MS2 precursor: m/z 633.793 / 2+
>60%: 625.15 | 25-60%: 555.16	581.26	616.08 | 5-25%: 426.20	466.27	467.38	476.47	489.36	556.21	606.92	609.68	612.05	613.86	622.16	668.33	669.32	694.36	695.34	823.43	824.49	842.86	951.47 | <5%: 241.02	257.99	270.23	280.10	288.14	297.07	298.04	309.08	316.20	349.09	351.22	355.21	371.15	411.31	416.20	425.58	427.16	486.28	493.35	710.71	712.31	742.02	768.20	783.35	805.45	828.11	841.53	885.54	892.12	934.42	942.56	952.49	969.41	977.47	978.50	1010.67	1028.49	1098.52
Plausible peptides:
#1 EWQELDDAEK[Label:2H(4)]: 99%
Formula: C54H75[2H]4N13O22
Share of listed intensity explained: 57%
Cleavages seen: 7 of 9
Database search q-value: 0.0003
Source protein: 26S proteasome non-ATPase regulatory subunit 2 (PSMD2, Q13200)
Location: 169-178
Observed mass: 1265.571 Da
Residues the ladder does not order: E1-W2, E9-K10
Peak identities: 280.10: y2, 351.22: y3, 466.27: y4, 581.26: y5, 694.36: y6, 823.43: y7, 951.47: y8, 476.47: y8^2, 805.45: y7-H2O, 934.42: y8-NH3, 298.04: b2-H2O, 426.20: b3-H2O, 555.16: b4-H2O, 668.33: b5-H2O, 783.35: b6-H2O, 969.41: b8-H2O, 288.14: a2, 416.20: a3, 625.15: prec-H2O^2, 695.34: y6+i, 824.49: y7+i, 952.49: y8+i

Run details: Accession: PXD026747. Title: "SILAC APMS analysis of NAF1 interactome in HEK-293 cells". Organism(s): Homo sapiens. Conditions of this sample: strain: Flp-In T-REx 293; material: cells; time: 3 h induction. Peptides were produced with trypsin as the protease. Instrument = LTQ Orbitrap Elite. The fragment scans are low resolution (about ±0.5 m/z).